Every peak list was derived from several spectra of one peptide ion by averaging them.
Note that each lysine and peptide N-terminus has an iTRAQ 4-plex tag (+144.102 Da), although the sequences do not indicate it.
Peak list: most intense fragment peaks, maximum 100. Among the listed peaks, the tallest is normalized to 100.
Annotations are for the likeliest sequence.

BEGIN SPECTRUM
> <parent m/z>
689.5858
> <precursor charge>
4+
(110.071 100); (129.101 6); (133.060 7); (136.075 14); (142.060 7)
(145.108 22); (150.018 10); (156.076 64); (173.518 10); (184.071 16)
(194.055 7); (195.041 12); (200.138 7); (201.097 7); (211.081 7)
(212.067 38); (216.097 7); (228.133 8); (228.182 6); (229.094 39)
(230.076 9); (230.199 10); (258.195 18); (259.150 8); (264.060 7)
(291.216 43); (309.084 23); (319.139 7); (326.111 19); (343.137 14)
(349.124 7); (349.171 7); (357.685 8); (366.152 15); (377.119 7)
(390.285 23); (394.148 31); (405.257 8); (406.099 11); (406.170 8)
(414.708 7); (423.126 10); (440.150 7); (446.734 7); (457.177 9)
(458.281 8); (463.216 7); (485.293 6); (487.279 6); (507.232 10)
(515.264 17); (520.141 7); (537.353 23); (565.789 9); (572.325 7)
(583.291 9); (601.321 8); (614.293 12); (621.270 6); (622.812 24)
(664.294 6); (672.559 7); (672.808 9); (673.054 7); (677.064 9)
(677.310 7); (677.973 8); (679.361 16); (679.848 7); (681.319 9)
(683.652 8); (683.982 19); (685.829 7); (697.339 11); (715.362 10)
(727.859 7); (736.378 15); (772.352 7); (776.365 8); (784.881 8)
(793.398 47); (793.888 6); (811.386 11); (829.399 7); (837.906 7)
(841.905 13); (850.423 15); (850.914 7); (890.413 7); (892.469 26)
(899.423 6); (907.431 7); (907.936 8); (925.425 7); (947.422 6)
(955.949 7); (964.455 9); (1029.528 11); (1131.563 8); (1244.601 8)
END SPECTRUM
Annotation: y1 +K (291.216), y9++ (679.848), y11++ +NN (793.888), y12++ +N (850.914), y13++ +I (907.431), y14++ +N (964.455), y15+++ +N (681.319), b1 +N (259.150), y10-H2O++ (727.859), y11-H2O++ (784.881), y12-H2O++ (841.905), y14-NH3++ (955.949), b4-NH3 (583.291), b5-NH3 (697.339), b6-NH3 (811.386), b7-NH3 (925.425), a3 (458.281), whole tag (145.108), y13++ isotope (907.936)
Proposed peptides:
* NLNNNNNINNNM[Oxidation]NKM[Oxidation]GSQDK, fairly high
Molecular formula: C100[13C]9H183N36[15N]3O40S2
Theoretical neutral mass: 2754.3139 Da
Share of listed intensity explained: 16%

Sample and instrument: The biological source of the sample is Plasmodium falciparum. Fragmented by HCD.